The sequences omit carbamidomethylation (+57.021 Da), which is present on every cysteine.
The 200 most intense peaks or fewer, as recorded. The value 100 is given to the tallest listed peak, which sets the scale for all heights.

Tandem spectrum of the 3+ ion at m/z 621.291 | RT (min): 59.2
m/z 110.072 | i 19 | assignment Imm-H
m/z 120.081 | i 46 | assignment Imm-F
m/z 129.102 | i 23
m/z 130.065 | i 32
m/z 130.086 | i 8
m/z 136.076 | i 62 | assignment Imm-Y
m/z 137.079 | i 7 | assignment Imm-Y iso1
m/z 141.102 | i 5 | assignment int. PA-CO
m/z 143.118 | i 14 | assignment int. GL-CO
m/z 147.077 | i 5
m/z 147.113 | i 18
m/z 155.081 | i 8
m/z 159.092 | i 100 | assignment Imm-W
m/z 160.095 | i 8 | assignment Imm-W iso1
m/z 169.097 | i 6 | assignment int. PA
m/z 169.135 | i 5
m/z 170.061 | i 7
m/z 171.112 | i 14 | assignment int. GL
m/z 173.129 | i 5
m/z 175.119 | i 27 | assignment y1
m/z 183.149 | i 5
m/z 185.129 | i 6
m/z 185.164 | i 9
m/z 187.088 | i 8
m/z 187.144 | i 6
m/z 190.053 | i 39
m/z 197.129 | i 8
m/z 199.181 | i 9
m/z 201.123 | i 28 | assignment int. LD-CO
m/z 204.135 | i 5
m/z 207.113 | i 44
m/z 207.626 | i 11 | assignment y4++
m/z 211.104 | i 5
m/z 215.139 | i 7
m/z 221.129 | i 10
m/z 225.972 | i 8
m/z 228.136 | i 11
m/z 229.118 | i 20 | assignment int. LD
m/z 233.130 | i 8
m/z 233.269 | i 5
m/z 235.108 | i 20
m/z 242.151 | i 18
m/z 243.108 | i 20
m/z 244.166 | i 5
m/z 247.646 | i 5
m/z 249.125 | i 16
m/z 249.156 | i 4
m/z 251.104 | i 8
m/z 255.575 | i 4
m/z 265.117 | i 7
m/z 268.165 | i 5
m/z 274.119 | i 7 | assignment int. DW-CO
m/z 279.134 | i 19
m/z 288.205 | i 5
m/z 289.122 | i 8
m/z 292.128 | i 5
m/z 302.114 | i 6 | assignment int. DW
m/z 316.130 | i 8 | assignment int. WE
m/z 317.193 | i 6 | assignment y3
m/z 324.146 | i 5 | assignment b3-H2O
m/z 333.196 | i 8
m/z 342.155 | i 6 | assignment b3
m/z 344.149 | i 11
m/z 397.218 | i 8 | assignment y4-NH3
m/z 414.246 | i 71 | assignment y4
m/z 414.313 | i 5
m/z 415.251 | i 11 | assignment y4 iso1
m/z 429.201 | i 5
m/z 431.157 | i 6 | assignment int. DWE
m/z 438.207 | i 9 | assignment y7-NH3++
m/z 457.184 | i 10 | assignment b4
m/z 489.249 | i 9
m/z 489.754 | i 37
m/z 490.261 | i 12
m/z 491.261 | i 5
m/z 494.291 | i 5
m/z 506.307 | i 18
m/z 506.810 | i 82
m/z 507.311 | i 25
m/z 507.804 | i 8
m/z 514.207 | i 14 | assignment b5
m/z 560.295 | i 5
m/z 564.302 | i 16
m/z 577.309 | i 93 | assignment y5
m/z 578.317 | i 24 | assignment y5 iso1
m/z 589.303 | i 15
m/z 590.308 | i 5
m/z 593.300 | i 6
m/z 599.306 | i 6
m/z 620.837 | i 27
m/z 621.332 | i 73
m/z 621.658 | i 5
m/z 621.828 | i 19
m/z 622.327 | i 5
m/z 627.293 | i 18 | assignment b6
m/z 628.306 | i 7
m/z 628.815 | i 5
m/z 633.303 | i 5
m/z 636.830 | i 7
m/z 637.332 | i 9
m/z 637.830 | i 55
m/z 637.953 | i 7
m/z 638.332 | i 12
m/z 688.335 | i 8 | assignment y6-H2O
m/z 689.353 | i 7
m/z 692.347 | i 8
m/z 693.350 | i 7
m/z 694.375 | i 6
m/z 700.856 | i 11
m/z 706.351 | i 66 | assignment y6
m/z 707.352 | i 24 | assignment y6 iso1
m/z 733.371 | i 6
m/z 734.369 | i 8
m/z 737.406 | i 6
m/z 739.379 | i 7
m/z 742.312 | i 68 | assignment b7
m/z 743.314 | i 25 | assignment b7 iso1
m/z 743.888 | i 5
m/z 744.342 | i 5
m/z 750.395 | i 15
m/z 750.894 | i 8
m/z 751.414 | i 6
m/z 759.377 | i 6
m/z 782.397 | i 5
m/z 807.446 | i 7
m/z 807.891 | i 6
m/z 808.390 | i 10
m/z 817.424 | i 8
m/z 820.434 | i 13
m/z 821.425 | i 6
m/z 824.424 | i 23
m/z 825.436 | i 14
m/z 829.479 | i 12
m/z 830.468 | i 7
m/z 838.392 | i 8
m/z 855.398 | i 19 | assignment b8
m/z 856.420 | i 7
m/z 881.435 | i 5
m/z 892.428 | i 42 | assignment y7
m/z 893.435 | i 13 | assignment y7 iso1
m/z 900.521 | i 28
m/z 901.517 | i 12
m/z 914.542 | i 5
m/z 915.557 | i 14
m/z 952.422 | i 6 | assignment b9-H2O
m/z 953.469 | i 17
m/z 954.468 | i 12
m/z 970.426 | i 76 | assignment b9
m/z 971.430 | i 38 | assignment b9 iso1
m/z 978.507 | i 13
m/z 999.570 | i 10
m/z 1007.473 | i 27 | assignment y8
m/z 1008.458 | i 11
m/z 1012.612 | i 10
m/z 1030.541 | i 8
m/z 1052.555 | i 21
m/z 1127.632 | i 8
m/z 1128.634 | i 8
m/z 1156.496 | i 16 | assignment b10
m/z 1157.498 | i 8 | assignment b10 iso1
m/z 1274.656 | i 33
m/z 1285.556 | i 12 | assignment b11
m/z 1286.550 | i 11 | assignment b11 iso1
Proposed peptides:
- HGFDGLDLDWEYPAAR | 99%
Modified residues: none
Theoretical neutral mass: 1860.8431 Da
Intensity explained: 44%
Cleavages seen: 12 of 15
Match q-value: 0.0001
Neutral mass: 1860.851 Da
Stretches of unproven order: H1-F3

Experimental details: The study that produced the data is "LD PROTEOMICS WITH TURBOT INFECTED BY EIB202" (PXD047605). In terms of species, the sample is from Scophthalmus maximus. Sample conditions: material: liver lipid droplets; time: 48 hours post-injection; treatment: PBS injection (control). enzyme=trypsin. Mass spectrometer Q Exactive HF, fragmentation HCD.